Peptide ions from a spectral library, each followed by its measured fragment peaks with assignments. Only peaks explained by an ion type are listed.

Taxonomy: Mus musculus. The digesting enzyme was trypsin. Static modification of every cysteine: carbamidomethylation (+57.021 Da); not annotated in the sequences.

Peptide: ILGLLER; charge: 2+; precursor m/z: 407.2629
[
175.119[15] (y1)
199.180[48] (a2)
227.175[10] (b2)
284.196[7] (b3)
400.219[4] (y3-NH3)
417.246[8] (y3)
530.331[5] (y4)
587.350[100] (y5)
700.435[23] (y6)
]
Confidence in the match: near certain, 98%

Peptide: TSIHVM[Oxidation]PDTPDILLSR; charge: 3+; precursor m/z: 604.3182
[
110.072[32] (H immonium)
161.092[13] (a2)
175.119[40] (y1)
185.092[20] (int(PD-CO))
189.086[11] (b2)
199.181[15] (int(IL-CO))
213.087[69] (int(PD))
227.175[13] (int(IL))
262.151[17] (y2)
314.134[22] (int(PDT))
326.170[11] (int(PDI))
375.235[51] (y3)
407.245[34] (y7 2+)
439.227[26] (b4)
488.318[68] (y4)
538.298[34] (b5)
601.404[58] (y5)
685.332[63] (b6)
716.430[58] (y6)
813.481[100] (y7)
897.416[10] (b8)
914.535[17] (y8)
998.454[10] (b9)
]
Confidence in the match: near certain, 99%

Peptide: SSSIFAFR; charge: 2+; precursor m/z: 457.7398
[
120.081[65] (F immonium)
147.077[29] (a2)
157.060[10] (b2-H2O)
175.072[18] (b2)
175.119[40] (y1)
244.092[23] (b3-H2O)
305.161[9] (y2-NH3)
322.187[9] (y2)
393.224[28] (y3)
540.292[100] (y4)
653.377[20] (y5)
740.409[51] (y6)
]
Confidence in the match: near certain, 99%

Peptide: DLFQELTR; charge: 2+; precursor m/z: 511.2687
[
101.071[4] (Q immonium)
120.081[83] (F immonium)
158.092[4] (y1-NH3)
175.119[22] (y1)
201.123[100] (a2)
215.139[4] (int(LT))
229.118[28] (b2)
259.139[5] (y2-NH3)
276.133[12] (int(FQ))
276.166[9] (y2)
314.673[7] (y5-H2O 2+)
389.253[15] (y3)
405.177[4] (int(FQE))
518.293[51] (y4)
628.341[6] (y5-H2O)
629.325[17] (y5-NH3)
646.351[54] (y5)
793.418[71] (y6)
]
Confidence in the match: near certain, 99%

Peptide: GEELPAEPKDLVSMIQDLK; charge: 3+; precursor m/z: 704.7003
[
102.055[17] (E immonium)
129.102[24] (y1-H2O)
130.086[6] (y1-NH3)
141.102[10] (int(PA-CO))
147.113[15] (y1)
159.076[48] (a2)
169.097[21] (int(PA))
187.071[100] (b2)
226.155[11] (int(PK))
260.196[22] (y2)
298.102[6] (b3-H2O)
298.139[35] (int(PAE))
316.114[70] (b3)
357.177[5] (int(IQD))
375.223[9] (y3)
503.283[10] (y4)
553.333[8] (int(PKDLV))
616.367[13] (y5)
693.884[20] (y12 2+)
747.405[7] (y6)
749.398[9] (y13-H2O 2+)
834.439[34] (y7)
842.452[61] (y15 2+)
898.985[7] (y16 2+)
933.507[12] (y8)
1046.593[7] (y9)
1386.762[25] (y12)
]
Confidence in the match: near certain, 99%